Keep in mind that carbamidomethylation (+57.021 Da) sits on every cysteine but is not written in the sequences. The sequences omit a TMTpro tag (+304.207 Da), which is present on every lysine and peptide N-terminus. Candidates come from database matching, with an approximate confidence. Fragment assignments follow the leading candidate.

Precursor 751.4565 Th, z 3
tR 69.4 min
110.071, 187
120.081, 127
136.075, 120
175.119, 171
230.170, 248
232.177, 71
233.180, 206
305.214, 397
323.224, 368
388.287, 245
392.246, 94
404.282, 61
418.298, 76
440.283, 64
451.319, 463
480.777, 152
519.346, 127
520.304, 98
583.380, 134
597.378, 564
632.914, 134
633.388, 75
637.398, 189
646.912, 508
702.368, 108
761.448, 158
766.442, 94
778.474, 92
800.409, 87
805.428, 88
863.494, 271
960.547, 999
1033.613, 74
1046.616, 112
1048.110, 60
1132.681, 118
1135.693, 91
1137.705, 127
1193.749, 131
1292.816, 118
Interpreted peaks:
y(1) +K: 451.319
y(2) +W: 637.398
y(3) +E: 766.442
y(4) +P: 863.494
y(5) +P: 960.547
y(5)^2: 480.777
b(1) +S: 392.246
b(2) +Q: 520.304
b(3) +L: 633.388
b(4) +Q: 761.448
b(5) +K: 1193.749
b(5)^2: 597.378
b(6) +V: 1292.816
b(6)^2: 646.912
whole tag: 305.214
Call: SQLQKVPPEWK - firm
Mods: only the fixed ones | Elemental formula: C86[13C]21H173N19[15N]6O26 | Monoisotopic mass: 2251.3510 Da | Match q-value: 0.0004 | Protein match: Fibrinogen alpha chain (FGA, P02671) | Neutral mass: 2251.348 Da

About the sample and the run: Source organism: Homo sapiens. Proteolysis: trypsin. Note that the data were acquired on Orbitrap Exploris 480 with HCD fragmentation.